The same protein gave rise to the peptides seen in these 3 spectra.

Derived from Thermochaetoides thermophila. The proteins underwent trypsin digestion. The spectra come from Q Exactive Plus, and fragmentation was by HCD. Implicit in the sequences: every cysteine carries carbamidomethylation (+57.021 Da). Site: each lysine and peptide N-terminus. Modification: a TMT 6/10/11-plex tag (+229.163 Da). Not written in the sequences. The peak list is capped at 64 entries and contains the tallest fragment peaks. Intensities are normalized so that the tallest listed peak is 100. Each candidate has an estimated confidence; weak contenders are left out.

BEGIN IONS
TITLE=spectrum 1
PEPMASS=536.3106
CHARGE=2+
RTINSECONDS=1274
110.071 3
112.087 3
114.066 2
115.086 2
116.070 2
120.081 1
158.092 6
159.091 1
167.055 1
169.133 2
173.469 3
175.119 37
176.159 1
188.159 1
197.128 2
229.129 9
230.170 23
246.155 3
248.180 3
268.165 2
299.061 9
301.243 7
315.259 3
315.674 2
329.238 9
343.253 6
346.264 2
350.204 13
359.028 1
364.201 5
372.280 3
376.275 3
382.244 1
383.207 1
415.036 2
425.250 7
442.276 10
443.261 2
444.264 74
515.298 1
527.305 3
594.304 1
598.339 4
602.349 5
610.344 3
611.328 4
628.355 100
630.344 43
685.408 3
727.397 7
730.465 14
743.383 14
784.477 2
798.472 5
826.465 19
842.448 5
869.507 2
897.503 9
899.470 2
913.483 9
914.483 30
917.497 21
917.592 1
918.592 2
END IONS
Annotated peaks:
175.119,y1
246.155,y2
442.276,y4
628.355,y5
743.383,y6
329.238,b1
444.264,b2
630.344,b3
727.397,b4
826.465,b5
897.503,b6
158.092,y1-NH3
229.129,y2-NH3
425.250,y4-NH3
611.328,y5-NH3
301.243,a1
602.349,a3
798.472,a5
869.507,a6
527.305,prec-H2O 2+
169.133,PV-CO internal
197.128,PV internal
268.165,PVA internal
383.207,WPV internal
112.087,Imm-R-NH3
159.091,Imm-W
230.170,whole tag
Best match: VDWPVAR
Probability: 0.99

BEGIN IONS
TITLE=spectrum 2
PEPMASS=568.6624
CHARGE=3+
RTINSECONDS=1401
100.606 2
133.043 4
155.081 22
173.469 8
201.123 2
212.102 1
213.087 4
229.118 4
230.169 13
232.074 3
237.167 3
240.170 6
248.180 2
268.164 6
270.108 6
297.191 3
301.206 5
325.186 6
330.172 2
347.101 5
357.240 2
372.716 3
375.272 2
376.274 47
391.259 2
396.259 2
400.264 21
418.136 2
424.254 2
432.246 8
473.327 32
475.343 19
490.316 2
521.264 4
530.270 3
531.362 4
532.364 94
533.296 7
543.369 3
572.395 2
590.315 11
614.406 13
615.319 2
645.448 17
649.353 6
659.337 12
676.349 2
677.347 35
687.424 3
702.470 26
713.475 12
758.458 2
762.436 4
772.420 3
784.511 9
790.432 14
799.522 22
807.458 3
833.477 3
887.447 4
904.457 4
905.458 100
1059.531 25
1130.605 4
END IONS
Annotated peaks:
376.274,y1
475.343,y2
532.364,y3
645.448,y4
702.470,y5
799.522,y6
400.264,y6 2+
301.206,b1
432.246,b2
533.296,b3
590.315,b4
677.347,b5
790.432,b6
905.458,b7
1059.531,b9
659.337,b5-H2O
772.420,b6-H2O
887.447,b7-H2O
649.353,a5
762.436,a6
155.081,PG internal
201.123,SL internal
213.087,DP internal
229.118,LD internal
268.164,PGL internal
270.108,DPG internal
325.186,PGLG internal
424.254,PGLGV internal
230.169,whole tag
Best match: AMTGSLDPGLGVK
Probability: 0.99

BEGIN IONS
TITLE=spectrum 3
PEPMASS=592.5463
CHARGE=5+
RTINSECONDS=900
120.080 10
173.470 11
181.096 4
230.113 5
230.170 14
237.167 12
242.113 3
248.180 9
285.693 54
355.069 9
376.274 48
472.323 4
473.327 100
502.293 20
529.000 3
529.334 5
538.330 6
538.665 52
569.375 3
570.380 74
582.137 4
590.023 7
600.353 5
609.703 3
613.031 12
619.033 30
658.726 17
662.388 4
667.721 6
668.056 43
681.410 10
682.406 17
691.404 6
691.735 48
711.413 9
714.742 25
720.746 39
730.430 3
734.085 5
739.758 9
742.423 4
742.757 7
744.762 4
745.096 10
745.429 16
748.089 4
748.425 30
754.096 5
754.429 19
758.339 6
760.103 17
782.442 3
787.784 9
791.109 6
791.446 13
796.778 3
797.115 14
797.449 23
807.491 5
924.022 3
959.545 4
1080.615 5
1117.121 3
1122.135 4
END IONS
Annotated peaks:
376.274,y1
473.327,y2
237.167,y2 2+
570.380,y3
285.693,y3 2+
502.293,b5 2+
600.353,b7 2+
807.491,b9 2+
538.665,b9 3+
590.023,b11 3+
619.033,b12 3+
668.056,b13 3+
691.735,b14 3+
1080.615,b15 2+
720.746,b15 3+
754.429,b16 3+
797.115,b17 3+
681.410,y4-NH3
1122.135,b16-H2O 2+
230.113,TQ internal
242.113,PGS internal
120.080,Imm-F
230.170,whole tag
797.449,b17 3+ isotope
Best match: AESEKPVGKPGSFASTQPPK
Probability: 0.99

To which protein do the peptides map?
Aminopeptidase-like protein (CTHT_0065300, G0SG74, Chaetomium thermophilum).

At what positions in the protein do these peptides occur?
VDWPVAR (197-203), AESEKPVGKPGSFASTQPPK (241-260), AMTGSLDPGLGVK (489-501).

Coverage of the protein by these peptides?
40 out of 519 residues (8%).